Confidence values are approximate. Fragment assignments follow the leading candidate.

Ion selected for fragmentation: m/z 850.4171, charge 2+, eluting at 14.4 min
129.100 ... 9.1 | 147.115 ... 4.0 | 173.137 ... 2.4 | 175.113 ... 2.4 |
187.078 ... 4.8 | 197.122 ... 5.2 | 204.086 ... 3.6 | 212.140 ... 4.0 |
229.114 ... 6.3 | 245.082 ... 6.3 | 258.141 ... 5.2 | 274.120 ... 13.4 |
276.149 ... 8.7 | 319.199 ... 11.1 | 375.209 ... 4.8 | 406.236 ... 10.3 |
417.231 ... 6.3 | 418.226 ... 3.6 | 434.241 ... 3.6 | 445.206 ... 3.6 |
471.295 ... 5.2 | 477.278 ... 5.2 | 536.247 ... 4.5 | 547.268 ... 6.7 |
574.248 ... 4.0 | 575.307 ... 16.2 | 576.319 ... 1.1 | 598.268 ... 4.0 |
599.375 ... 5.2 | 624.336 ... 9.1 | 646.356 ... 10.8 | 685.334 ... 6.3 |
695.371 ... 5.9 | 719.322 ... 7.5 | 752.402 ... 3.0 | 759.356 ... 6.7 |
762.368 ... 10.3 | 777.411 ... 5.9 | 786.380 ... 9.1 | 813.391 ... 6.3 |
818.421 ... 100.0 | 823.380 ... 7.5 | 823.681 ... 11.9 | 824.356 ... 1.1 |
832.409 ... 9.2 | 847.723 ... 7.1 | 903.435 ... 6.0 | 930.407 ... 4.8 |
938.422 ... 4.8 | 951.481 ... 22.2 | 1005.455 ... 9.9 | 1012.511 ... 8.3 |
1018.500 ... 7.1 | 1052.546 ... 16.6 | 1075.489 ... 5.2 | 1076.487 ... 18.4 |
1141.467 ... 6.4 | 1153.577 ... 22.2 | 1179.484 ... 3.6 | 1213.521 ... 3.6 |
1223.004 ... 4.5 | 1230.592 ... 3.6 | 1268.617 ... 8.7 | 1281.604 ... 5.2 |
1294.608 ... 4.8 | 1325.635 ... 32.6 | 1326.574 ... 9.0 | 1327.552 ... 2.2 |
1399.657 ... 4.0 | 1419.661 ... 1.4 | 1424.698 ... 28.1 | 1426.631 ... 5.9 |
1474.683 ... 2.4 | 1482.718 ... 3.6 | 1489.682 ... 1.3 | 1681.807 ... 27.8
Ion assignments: y1 at 147.115, b2-64 at 212.140, y3 at 319.199, b3 at 375.209, y4 at 406.236, y6 at 624.336, y7 at 695.371, y16^2 at 786.380, precursor-64^2 at 818.421, y10 at 951.481, b10 at 1005.455, b11-64 at 1012.511, y11 at 1052.546, b11 at 1076.487, y12 at 1153.577, y13 at 1268.617, b13 at 1294.608, y14 at 1325.635, y15 at 1424.698, b15 at 1482.718
Candidate peptides: {"KM(ox)VGDTTGAQAFASTAK": "near certain"}
Modified residues: oxidation on M2
Chemical formula: C71H118N20O26S
Theoretical neutral mass: 1698.8247 Da
Mass error: -3.0 ppm
Share of listed intensity explained: 50%
Backbone bonds with an ion: 13 of 16
Neutral mass: 1698.820 Da
Order not shown by the fragments: G8-Q10, F12-A13

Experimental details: The sample was digested using trypsin. The peptides were measured on TripleTOF 5600.